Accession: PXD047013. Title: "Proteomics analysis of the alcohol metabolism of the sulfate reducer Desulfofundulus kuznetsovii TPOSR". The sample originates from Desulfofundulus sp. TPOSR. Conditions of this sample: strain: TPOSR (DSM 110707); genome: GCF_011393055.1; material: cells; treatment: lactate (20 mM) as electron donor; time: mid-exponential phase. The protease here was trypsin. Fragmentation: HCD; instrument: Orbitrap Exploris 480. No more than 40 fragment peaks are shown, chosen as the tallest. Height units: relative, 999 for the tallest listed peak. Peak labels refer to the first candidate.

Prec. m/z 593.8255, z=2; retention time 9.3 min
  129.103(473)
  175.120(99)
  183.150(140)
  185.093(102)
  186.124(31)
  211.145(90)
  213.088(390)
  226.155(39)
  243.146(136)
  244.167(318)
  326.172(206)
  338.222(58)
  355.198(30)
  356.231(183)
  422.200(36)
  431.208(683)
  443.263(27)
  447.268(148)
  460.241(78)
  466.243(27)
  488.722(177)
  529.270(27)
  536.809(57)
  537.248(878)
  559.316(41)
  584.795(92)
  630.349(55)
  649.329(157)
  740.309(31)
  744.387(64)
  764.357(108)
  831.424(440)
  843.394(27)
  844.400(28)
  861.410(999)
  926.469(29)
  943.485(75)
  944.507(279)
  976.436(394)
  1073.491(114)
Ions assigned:
244.17  y_2
460.24  y_4
559.32  y_5
630.35  y_6
744.39  y_7
831.42  y_8
944.51  y_9
536.81  y_10^2
243.15  b_3
356.23  b_4
443.26  b_5
943.49  b_10
129.10  y_1-H2O
226.16  y_2-H2O
355.20  y_3-H2O
338.22  b_4-H2O
926.47  b_10-NH3
Candidate: GGKISNAVSEPK, very strong
PTMs: none
Monoisotopic mass: 1185.6354 Da
Mass error: +0.9 ppm
Intensity explained: 32%
Protein: Dissimilatory sulfite reductase beta subunit (SAMN02745219_00873, A0A1M6DA33)
Location: 286-297
Cleavage: one end was not made by the enzyme